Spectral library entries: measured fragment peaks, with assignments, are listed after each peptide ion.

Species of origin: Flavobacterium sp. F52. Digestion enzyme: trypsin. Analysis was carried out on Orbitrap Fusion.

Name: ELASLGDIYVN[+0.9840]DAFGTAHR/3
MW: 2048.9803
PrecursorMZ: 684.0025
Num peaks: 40
215.142 25 a2
243.135 14 b2
286.139 19 internal LGD
296.160 11 b3-H2O
365.182 37
373.169 14 internal SLGD
383.190 28 b4-H2O
383.215 17 y3
450.207 12
468.281 11
484.261 20 y4
486.254 11
496.279 12 b5-H2O
541.281 84 y5
544.762 20 y10++
545.262 20 y10++ M+1
597.285 13
626.290 56 y11++
651.322 10
668.328 13 b7-H2O
686.332 10 b7
688.347 69 y6
740.345 22 y13++
759.387 47 y7
759.847 11 y14-H2O++
760.353 16 y14-H2O++ M+1
768.855 95 y14++
769.356 100 y14++ M+1
781.406 18 b8-H2O
796.390 10
799.415 12 b8
825.397 33 y15++
868.915 48 y16++
874.411 49 y8
895.428 11 y17-H2O++
904.432 41 y17++
933.011 10
989.440 80 y9
1088.511 34 y10
1251.572 14 y11
Match confidence: 99%

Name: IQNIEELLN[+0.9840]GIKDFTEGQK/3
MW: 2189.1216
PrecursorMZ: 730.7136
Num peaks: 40
242.150 13 b2
293.114 8
332.192 15 y3
356.193 23 b3
441.282 7 a4
442.286 8
469.275 19 b4
537.232 9
561.792 12 y10++
586.301 8
586.309 9
599.300 8
619.306 28 y11++
659.827 8
687.020 8
687.346 18
687.979 8
693.016 9 y18+++
693.350 18 y18+++ M+1
719.697 7
725.038 38 parent-NH3+++
732.690 10
773.875 12
796.908 19 y14++
797.411 22 y14++ M+1
824.368 7 y7
830.419 69
852.432 8 y15-H2O++
861.432 52 y15++
908.962 11 y16-H2O++
917.970 22 y16++
938.490 11
952.481 84 y8
960.453 7
974.994 100 y17++
1030.517 8 y18-NH3++
1034.018 9
1039.030 11 y18++
1041.993 7
1044.507 8
Match confidence: 98%